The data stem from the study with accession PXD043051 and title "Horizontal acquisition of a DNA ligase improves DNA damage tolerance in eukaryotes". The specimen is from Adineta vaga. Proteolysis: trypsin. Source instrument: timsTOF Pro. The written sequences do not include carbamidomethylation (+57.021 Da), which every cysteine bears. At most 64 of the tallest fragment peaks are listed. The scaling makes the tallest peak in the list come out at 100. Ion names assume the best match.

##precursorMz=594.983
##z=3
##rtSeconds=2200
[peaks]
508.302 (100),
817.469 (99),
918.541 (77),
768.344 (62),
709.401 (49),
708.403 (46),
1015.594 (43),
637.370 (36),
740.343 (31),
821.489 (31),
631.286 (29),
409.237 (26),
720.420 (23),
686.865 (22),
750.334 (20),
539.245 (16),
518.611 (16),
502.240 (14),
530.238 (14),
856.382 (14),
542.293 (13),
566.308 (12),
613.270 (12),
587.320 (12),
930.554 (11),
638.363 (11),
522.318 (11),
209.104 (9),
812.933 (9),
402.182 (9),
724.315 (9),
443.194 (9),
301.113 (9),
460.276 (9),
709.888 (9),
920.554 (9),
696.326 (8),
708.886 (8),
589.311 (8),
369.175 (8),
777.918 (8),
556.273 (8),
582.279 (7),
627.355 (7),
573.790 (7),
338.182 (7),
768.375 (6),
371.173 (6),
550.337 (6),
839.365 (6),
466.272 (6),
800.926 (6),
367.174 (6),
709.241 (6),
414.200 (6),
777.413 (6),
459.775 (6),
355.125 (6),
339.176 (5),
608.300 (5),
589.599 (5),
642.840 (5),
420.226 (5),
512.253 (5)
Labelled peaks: y9^2 = 508.302, y8 = 918.541, b7 = 768.344, y6 = 708.403, y9 = 1015.594, y5 = 637.370, y7 = 821.489, b6 = 631.286, b7-H2O = 750.334, y13^3 = 518.611, a5 = 502.240, b5 = 530.238, y14^3 = 542.293, b6-H2O = 613.270, internal-AH = 209.104, y14^2 = 812.933, y12^2 = 708.886, prec-NH3^3 = 589.311, y13^2 isotope = 777.918, y11^2 = 627.355, b11^2 = 573.790, y2 = 338.182, y4 = 550.337, b4 = 367.174, y13^2 = 777.413, y8^2 = 459.775, a4 = 339.176, b12-H2O^2 = 608.300, y3-NH3 = 420.226
Peptide call: SAAHYTHPPLASIVYR
Probability: 99%
Modifications: none
Formula: C82H123N23O22
Cleavages seen: 12 of 15
Neutral mass: 1781.927 Da
Apparently also in the isolation window: ANDIAQNELPPTHPIR, 3+, precursor 595.98. Ions: b3 = 301.113, b4 = 414.200, y4 = 522.318, y6 = 720.420, y7 = 817.469, b8 = 856.382, y8 = 930.554